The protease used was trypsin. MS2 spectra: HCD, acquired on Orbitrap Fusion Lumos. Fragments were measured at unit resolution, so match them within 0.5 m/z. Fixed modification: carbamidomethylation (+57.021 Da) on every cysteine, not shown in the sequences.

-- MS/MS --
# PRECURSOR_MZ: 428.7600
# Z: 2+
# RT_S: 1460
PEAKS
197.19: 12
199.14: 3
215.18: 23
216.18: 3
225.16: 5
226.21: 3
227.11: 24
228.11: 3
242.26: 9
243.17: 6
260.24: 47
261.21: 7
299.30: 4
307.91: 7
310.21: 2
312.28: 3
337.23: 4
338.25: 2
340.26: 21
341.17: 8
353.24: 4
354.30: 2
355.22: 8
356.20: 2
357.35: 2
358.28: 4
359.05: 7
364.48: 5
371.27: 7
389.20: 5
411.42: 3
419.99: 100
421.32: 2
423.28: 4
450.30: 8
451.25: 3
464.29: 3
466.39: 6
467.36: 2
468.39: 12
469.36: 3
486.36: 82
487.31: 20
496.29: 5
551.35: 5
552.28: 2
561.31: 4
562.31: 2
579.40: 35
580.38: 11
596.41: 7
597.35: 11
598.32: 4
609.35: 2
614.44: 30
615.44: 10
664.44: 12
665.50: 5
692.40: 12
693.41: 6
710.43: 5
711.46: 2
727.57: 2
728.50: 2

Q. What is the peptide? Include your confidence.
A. ELKPEIK [very strong, 99%]

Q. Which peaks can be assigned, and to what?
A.
m/z 260.24: y2
m/z 389.20: y3
m/z 486.36: y4
m/z 614.44: y5
m/z 727.57: y6
m/z 468.39: b4
m/z 597.35: b5
m/z 710.43: b6
m/z 242.26: y2-H2O
m/z 596.41: y5-H2O
m/z 225.16: b2-H2O
m/z 353.24: b3-H2O
m/z 450.30: b4-H2O
m/z 579.40: b5-H2O
m/z 692.40: b6-H2O
m/z 215.18: a2
m/z 419.99: parent-H2O 2+
m/z 487.31: y4 13C
m/z 598.32: b5 13C
m/z 615.44: y5 13C
m/z 711.46: b6 13C

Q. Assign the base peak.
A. m/z 419.99 is identified as parent-H2O 2+, representing the whole peptide after loss of water.

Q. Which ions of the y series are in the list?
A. y2, y3, y4, y5 and y6.

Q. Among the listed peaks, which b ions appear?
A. b4, b5 and b6.

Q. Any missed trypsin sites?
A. The peptide contains none.